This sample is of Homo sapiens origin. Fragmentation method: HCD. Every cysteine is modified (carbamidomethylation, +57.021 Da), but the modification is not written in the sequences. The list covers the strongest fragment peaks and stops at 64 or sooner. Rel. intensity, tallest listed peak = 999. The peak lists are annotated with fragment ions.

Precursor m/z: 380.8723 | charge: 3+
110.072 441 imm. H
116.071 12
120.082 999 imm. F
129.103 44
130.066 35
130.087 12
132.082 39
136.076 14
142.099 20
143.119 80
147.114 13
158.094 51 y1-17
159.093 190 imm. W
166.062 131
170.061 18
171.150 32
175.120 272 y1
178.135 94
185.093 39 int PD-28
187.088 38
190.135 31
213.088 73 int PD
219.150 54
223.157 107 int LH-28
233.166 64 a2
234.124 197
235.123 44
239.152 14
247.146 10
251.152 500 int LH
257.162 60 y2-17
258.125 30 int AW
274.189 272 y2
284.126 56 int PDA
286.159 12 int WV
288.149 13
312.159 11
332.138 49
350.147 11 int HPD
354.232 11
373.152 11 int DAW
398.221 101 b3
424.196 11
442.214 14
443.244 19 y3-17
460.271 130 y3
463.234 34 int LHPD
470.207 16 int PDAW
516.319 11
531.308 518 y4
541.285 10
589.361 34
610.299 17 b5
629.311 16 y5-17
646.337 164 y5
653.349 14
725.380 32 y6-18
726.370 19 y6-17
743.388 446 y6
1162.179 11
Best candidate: FLHPDAWVR, almost certain
PTMs: none | Molecular formula: C55H77N15O12 | Calculated monoisotopic mass: 1139.5876 Da | Error: +6.5 ppm | Bond coverage: 6 of 8 | Source protein: Voltage-dependent calcium channel gamma-5 subunit (CACNG5, Q9UF02) | Residues: 231-239 | Measured neutral mass: 1139.595 Da